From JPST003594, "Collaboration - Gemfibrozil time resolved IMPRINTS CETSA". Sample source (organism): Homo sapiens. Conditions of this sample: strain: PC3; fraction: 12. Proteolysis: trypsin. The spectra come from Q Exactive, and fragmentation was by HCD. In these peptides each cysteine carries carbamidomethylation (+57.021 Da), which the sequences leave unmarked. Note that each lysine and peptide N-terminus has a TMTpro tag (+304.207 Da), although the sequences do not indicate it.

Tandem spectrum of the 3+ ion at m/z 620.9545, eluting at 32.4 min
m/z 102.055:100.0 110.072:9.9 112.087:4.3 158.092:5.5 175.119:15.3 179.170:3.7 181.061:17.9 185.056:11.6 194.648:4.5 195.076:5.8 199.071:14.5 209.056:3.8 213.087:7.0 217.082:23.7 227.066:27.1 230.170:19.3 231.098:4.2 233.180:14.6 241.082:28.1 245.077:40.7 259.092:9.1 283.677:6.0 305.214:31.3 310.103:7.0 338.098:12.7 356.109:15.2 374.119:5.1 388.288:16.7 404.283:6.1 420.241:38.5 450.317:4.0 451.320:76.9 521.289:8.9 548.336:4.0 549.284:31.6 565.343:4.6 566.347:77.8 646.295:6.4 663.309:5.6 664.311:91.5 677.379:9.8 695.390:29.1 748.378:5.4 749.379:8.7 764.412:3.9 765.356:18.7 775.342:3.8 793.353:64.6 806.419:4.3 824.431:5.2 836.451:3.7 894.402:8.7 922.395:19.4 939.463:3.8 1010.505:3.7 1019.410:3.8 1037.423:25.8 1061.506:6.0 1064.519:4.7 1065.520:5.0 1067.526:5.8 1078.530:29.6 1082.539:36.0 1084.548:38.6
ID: DEDEEDEEDK (prob. 0.99)
Precursor error: +0.6 ppm; Share of listed intensity explained: 70%; Bonds covered: 9 of 9; Neutral mass: 1859.842 Da; Residues the ladder does not order: none
Explained peaks:
ion	m/z
immonium E	102.06
internal ED-28	217.08
internal ED-18	227.07
internal EE-28	231.10
internal EE-18	241.08
internal ED	245.08
internal EE	259.09
y2(2+)	283.68
tag ion	305.21
internal EDE-18	356.11
internal EDE	374.12
b1	420.24
y1	451.32
a2	521.29
y2-18	548.34
b2	549.28
y2	566.35
b3-18	646.30
b3	664.31
y3-18	677.38
y3	695.39
a4	765.36
b4-18	775.34
b4	793.35
y4-18	806.42
y4	824.43
a5	894.40
b5	922.40
y5	939.46
b6-18	1019.41
b6	1037.42